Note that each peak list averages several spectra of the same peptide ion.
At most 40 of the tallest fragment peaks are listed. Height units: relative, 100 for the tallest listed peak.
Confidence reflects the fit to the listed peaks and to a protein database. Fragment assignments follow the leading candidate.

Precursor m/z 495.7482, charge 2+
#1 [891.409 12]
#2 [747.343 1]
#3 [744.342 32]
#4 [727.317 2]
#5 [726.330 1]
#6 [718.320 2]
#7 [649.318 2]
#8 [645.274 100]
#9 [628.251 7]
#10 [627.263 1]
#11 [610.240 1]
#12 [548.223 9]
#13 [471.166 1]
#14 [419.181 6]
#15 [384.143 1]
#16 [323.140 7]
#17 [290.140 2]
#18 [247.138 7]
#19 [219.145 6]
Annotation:
* 290.14 = y_2 +DR
* 419.18 = y_3 +E
* 548.22 = y_4 +E
* 645.27 = y_5 +P
* 323.14 = y_5 2+
* 744.34 = y_6 +V
* 891.41 = y_7 +F
* 247.14 = b_2 +VF
* 627.26 = y_5-H2O
* 628.25 = y_5-NH3
* 726.33 = y_6-H2O
* 727.32 = y_6-NH3
* 219.15 = a_2
* 471.17 = internal PEED
Suggested sequence: VFVPEEDR
Reliability: very high
Molecular formula: C44H67N11O15 | Calculated monoisotopic mass: 989.4818 Da | Bonds covered: 6 of 7

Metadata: Origin (species): Zea mays. MS2 fragmentation method: CID.